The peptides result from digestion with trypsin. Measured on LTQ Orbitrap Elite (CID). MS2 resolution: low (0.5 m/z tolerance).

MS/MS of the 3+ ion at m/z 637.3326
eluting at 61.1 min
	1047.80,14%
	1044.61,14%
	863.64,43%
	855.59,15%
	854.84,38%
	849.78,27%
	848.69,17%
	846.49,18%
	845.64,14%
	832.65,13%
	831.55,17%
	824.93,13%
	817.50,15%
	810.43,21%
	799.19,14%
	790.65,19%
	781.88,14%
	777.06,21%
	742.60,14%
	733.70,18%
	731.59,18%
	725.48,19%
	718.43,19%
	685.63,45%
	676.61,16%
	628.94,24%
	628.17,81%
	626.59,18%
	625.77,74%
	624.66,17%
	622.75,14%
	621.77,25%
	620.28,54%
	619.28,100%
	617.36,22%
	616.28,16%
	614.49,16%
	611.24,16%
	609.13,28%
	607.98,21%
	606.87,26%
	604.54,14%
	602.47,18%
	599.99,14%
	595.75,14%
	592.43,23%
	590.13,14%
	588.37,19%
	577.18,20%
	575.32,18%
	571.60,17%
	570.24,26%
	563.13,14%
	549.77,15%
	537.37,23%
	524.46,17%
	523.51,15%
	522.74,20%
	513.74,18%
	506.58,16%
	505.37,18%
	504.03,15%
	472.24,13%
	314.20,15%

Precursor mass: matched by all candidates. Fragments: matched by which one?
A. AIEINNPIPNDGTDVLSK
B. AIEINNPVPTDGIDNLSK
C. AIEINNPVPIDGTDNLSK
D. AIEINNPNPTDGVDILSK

Candidate D: AIEINNPNPTDGVDILSK.

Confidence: confident, 99%
Peaks accounted for: 619.28 [b12 2+] | 628.17 [y12 2+] | 685.63 [y13 2+] | 863.64 [y16 2+] | 522.74 [y10 2+] | 846.49 [y8] | 575.32 [y5] | 731.59 [y7] | 314.20 [b3] | 799.19 [y15 2+] | 1044.61 [y10] | 742.60 [y14 2+]